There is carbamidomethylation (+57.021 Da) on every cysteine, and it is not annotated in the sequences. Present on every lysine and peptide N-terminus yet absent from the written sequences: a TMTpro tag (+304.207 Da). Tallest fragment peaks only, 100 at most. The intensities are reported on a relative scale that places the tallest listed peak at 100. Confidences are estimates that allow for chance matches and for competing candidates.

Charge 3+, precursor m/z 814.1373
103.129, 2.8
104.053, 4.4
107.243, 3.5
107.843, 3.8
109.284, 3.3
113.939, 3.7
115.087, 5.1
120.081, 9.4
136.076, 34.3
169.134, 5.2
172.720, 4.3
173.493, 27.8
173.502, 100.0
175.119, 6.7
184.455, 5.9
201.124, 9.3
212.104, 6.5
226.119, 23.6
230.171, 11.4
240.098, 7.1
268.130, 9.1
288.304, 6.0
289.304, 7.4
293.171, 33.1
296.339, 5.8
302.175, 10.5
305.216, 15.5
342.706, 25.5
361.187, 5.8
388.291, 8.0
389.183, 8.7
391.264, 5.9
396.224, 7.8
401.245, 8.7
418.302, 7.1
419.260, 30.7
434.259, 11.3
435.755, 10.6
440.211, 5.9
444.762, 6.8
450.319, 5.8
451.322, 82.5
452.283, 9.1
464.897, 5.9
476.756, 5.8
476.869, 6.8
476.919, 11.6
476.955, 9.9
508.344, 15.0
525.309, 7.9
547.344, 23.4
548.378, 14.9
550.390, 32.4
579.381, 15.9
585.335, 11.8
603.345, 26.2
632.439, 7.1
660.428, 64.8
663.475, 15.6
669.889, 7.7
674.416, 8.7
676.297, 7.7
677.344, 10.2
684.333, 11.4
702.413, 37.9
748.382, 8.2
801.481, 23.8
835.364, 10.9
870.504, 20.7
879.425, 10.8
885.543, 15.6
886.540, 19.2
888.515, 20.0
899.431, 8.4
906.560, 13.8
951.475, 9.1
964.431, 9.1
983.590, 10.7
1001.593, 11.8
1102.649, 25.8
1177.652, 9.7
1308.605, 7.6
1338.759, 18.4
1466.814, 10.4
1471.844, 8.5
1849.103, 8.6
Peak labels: y1 at 451.32, y2 at 550.39, y3 at 663.48, y5 at 906.56, y9 at 1338.76, y9(2+) at 669.89, b1 at 419.26, b3 at 603.35, b4 at 702.41, b5 at 801.48, b6 at 888.52, b7 at 1001.59, b8 at 1102.65, b3-18 at 585.34, b6-18 at 870.50, b7-18 at 983.59, a1 at 391.26, a4 at 674.42, SLT internal at 302.18, PSTFNE internal at 676.30, imm. F at 120.08, tag ion at 305.22
Hits:
#1 NPSVVSLTPSTFNELVK, 99%
Modifications: only the fixed ones | Calculated monoisotopic mass: 2439.3870 Da | Matched intensity: 36% | Bond coverage: 11 of 16 | Organism: Mus musculus

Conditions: Sample: Mus musculus. Peptides were produced with trypsin as the protease. Note that the data were acquired on Orbitrap Fusion with HCD fragmentation.